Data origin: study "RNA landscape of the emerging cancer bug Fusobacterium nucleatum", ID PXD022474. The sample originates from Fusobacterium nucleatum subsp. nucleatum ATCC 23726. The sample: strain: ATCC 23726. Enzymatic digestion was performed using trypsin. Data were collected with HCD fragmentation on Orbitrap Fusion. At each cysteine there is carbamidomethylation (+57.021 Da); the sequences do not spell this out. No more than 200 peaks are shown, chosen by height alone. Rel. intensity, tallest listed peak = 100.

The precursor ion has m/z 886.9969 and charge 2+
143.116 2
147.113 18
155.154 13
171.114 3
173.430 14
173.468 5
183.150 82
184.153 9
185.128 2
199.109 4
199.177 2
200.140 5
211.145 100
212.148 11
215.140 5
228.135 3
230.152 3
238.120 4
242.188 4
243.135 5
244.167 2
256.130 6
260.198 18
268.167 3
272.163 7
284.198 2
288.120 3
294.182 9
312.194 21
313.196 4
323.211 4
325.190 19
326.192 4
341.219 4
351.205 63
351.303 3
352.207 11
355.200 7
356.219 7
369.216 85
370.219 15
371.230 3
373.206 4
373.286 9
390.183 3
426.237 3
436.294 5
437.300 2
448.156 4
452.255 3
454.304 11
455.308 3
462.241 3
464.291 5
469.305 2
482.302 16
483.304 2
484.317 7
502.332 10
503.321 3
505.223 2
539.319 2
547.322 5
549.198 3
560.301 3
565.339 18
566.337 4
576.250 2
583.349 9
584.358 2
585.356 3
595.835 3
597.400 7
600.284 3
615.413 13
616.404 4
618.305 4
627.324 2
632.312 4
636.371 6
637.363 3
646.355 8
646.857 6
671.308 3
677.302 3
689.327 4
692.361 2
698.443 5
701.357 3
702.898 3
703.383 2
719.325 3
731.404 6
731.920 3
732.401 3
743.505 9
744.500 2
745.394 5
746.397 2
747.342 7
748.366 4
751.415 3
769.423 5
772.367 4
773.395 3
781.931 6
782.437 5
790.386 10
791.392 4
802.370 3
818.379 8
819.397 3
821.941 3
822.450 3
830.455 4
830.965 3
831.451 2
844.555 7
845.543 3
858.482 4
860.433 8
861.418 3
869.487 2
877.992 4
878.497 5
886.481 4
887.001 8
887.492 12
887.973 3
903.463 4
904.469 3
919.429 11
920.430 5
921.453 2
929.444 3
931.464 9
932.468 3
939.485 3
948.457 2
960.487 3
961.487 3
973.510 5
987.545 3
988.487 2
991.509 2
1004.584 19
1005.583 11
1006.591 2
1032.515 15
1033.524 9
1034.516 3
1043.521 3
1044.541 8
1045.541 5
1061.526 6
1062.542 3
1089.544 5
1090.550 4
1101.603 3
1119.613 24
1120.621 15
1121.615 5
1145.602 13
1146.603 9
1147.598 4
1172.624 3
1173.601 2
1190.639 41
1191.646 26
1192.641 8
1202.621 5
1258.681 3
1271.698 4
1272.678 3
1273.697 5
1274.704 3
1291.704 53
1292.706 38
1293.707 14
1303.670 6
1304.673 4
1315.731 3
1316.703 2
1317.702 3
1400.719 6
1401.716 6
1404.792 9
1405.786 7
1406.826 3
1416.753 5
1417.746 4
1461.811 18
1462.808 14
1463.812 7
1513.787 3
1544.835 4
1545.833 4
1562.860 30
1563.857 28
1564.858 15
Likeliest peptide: (+26.02)-IATGLTADCTKLELLK (medium)
Fragment ions: 147.113: y1; 171.114: int GL; 183.150: a2; 184.153: a2+i; 211.145: b2; 212.148: b2+i; 215.140: int LT; 230.152: int TK; 242.188: y2-H2O; 243.135: int LE; 260.198: y2; 272.163: int TGL; 284.198: a3; 288.120: int TAD; 294.182: b3-H2O; 312.194: b3; 313.196: b3+i; 341.219: a4; 351.205: b4-H2O; 352.207: b4-H2O+i; 356.219: int LEL; 369.216: b4; 370.219: b4+i; 371.230: int KLE; 373.286: y3; 390.183: int CTK; 448.156: int TADC; 454.304: a5; 455.308: a5+i; 464.291: b5-H2O; 469.305: int LELL; 482.302: b5; 483.304: b5+i; 484.317: y4-H2O; 502.332: y4; 565.339: b6-H2O; 566.337: b6-H2O+i; 583.349: b6; 595.835: y10^2; 597.400: y5-H2O; 615.413: y5; 636.371: b7-H2O; 646.355: y11^2; 646.857: y11^2+i; 702.898: y12^2; 731.404: y13^2; 743.505: y6; 769.423: b8; 781.931: y14^2; 782.437: y14^2+i; 844.555: y7; 877.992: precursor-H2O^2; 878.497: precursor-H2O^2+i; 887.001: precursor^2; 929.444: b9; 1004.584: y8; 1005.583: y8+i; 1006.591: y8+2i; 1101.603: y9-H2O; 1119.613: y9; 1120.621: y9+i; 1121.615: y9+2i; 1190.639: y10; 1191.646: y10+i; 1192.641: y10+2i; 1273.697: y11-H2O; 1274.704: y11-H2O+i; 1291.704: y11; 1292.706: y11+i; 1293.707: y11+2i; 1400.719: b13; 1401.716: b13+i; 1404.792: y12; 1405.786: y12+i; 1461.811: y13; 1462.808: y13+i; 1463.812: y13+2i; 1513.787: b14; 1544.835: y14-H2O; 1545.833: y14-H2O+i; 1562.860: y14; 1563.857: y14+i; 1564.858: y14+2i